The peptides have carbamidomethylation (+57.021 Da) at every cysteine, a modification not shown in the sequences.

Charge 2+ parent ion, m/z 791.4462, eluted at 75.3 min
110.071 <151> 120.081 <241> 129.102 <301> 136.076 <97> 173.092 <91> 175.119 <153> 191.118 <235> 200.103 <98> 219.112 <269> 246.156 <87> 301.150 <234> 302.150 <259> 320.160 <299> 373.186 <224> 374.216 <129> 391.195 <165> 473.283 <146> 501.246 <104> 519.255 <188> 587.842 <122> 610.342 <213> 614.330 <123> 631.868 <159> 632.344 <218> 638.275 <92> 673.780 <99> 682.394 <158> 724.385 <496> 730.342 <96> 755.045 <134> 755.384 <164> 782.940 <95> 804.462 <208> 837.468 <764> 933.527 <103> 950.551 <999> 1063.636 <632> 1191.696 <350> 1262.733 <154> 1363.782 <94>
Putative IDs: {"AFTAQIIINHVQAR": "99%"}
Modified residues: none | Elemental formula: C71H116N22O19 | Mass error: -0.5 ppm | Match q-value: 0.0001 | Measured neutral mass: 1580.878 Da
Peaks accounted for: y8 (950.551); y7 (837.468); y9 (1063.636); y6 (724.385); y10 (1191.696); b3 (320.160); b2 (219.112); b3-H2O (302.150); imm F (120.081); a2 (191.118); int(TAQ) (301.150); b4-H2O (373.186); b6 (632.344); y5 (610.342); b5 (519.255); b4 (391.195); y11 2+ (631.868); y12 2+ (682.394); y11 (1262.733); y1 (175.119); imm H (110.071); y4 (473.283); y3 (374.216); b6-H2O (614.330); y10-NH3 2+ (587.842); b5-H2O (501.246); y8-NH3 (933.527); int(AQ) (200.103); parent-NH3 2+ (782.940); y12 (1363.782); int(TA) (173.092); y2 (246.156)

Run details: The proteins had been digested by trypsin.